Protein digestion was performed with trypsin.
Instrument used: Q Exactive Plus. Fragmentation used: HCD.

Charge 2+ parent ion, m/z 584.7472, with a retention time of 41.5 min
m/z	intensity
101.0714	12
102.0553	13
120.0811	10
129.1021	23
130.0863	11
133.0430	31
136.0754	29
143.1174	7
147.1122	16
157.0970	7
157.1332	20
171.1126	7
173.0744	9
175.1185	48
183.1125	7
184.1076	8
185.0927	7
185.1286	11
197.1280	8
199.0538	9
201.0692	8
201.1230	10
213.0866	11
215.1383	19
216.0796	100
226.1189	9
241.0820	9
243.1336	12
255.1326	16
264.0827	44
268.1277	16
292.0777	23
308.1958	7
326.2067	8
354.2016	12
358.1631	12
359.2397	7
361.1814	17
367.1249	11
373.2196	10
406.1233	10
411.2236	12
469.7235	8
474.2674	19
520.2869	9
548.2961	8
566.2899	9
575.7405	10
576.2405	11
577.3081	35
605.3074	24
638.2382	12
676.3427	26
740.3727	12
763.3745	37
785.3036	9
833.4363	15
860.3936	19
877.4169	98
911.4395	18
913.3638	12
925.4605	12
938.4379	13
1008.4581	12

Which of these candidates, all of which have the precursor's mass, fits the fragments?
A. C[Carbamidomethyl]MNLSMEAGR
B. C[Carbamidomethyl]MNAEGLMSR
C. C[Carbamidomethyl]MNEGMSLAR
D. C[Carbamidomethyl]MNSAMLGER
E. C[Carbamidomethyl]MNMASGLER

D, which is C[Carbamidomethyl]MNSAMLGER. Matched b and y ions per candidate: 6 for A, 6 for B, 8 for C, 10 for D and 7 for E.

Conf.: confident
Peaks accounted for: 877.42: y8, 175.12: y1, 264.08: a2, 763.37: y7, 133.04: a1, 676.34: y6, 605.31: y5, 292.08: b2, 474.27: y4, 860.39: y8-NH3, 361.18: y3, 102.06: Imm-E, 1008.46: y9, 576.24: p-H2O(2+) M+1, 575.74: p-H2O(2+), 406.12: b3